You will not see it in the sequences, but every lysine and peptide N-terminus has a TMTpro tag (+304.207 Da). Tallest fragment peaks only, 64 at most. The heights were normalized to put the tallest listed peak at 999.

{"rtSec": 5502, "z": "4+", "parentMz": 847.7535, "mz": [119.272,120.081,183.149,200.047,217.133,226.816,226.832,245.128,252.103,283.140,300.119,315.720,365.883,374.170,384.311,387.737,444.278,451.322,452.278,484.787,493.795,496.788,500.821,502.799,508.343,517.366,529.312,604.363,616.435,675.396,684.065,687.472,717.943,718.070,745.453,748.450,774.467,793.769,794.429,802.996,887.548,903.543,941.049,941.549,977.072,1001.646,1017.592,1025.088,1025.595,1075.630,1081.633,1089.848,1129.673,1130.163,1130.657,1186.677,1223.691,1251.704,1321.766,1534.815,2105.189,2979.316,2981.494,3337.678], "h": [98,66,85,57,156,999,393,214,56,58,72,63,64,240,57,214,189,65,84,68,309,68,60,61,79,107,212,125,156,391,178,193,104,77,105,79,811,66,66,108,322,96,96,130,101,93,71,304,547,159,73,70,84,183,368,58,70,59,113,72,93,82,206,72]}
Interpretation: DIAAVIIEPLPANYGLLVQRPEFLK, 0.90
Mods: only the fixed ones | Formula: C147[13C]14H261N33[15N]4O41 | Calculated monoisotopic mass: 3386.9827 Da | Mass error: +0.7 ppm | Intensity explained: 38% | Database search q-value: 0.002 | Precursor neutral mass: 3386.985 Da
Interpreted peaks: 451.322 = y1; 941.049 = y13++; 1025.088 = y15++; 1081.633 = y16++; 1130.163 = y17++; 604.363 = b3; 675.396 = b4; 774.467 = b5; 887.548 = b6; 1129.673 = b8; 283.140 = PAN internal; 374.170 = PEF internal; 120.081 = Imm-F; 941.549 = y13++ iso1; 1025.595 = y15++ iso1; 1130.657 = y17++ iso1

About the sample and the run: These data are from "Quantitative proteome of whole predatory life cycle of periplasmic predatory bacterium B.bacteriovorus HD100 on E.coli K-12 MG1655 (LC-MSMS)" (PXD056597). The sample was sourced from Bdellovibrio bacteriovorus HD100. Sample details: strain: HD100 and K-12 MG1655; material: cell pellet; genotype: wild type; medium: Ca/HEPES buffer. The proteins had been digested by trypsin. The mass spectrometer used for acquisition was Orbitrap Fusion Lumos.